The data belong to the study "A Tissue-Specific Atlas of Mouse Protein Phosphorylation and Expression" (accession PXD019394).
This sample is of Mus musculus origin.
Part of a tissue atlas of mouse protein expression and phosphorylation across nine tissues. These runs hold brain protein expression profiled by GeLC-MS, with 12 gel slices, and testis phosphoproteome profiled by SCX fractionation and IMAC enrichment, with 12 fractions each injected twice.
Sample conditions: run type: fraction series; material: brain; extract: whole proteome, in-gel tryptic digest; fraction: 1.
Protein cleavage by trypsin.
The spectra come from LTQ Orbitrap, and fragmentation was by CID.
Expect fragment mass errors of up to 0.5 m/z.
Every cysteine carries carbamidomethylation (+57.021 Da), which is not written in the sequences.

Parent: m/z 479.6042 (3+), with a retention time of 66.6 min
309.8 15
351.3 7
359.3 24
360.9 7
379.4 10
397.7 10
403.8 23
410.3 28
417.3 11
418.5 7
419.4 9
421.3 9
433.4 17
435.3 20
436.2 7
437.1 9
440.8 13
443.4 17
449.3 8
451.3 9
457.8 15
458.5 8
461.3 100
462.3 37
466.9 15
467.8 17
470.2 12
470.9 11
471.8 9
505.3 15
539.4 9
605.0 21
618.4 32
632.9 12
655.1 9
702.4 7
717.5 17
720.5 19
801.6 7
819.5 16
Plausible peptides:
1) TATGLLYVIETQK: 0.90
Modified residues: none
Error: -1.0 ppm
Matched intensity: 39%
Bonds covered: 5 of 12
Protein: Intermembrane lipid transfer protein VPS13A (Vps13a, Q5H8C4)
Organism: Mus musculus
Observed mass: 1435.791 Da
Fragment matches: 309.8 y5++, 359.3 y6++ or y3-NH3+, 360.9 b7++, 410.3 b8++, 440.8 y7++, 457.8 b9-H2O++, 466.9 b9++, 505.3 y4+, 539.4 b6-H2O+, 618.4 y5+, 632.9 y11++, 702.4 b7-H2O+, 717.5 y6+, 720.5 b7+, 801.6 b8-H2O+, 819.5 b8+